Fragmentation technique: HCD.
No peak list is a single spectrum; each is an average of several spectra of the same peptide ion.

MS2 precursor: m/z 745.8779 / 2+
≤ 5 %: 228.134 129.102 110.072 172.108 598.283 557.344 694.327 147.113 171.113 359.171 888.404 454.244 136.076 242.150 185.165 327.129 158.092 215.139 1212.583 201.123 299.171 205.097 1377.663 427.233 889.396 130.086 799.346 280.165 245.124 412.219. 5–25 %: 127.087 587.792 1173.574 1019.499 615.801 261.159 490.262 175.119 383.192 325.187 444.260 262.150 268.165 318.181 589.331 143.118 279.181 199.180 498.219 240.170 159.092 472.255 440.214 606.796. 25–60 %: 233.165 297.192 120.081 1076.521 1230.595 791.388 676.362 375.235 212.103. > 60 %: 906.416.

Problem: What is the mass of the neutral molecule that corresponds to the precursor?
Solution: 1489.741 Da, i.e. (m/z − 1.00728) × 2.

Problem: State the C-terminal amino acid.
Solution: Arginine [R].

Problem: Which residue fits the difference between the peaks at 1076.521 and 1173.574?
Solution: The separation is 97.053, consistent with proline (P) at residue mass 97.053.

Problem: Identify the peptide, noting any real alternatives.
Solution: LFGPGIDDSVDLSR
Confidence in the match: 99%

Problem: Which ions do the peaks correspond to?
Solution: 906.416: y8 | 233.165: a2 | 120.081: imm. F | 1076.521: y10 | 1230.595: y12 | 791.388: y7 | 676.362: y6 | 375.235: y3 | 212.103: int GPG | 1173.574: y11 | 1019.499: y9 | 615.801: y12²⁺ | 261.159: b2 | 490.262: y4 | 175.119: y1 | 383.192: int PGID | 325.187: int GPGI | 444.260: a5 | 262.150: y2 | 268.165: int PGI | 318.181: b3 | 589.331: y5 | 143.118: int GI-CO | 498.219: int PGIDD | 472.255: b5 | 606.796: y12-H2O²⁺ | 171.113: int GI | 359.171: int FGPG | 888.404: y8-H2O | 454.244: b5-H2O | 158.092: y1-NH3 | 1212.583: y12-H2O | 201.123: int LS | 205.097: int FG | 1377.663: y13 | 889.396: y8-NH3 | 245.124: y2-NH3

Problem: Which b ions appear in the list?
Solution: b2, b3 and b5.

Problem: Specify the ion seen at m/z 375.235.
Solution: At m/z 375.235: y3, corresponding to the last 3 residues (LSR), charge 1+.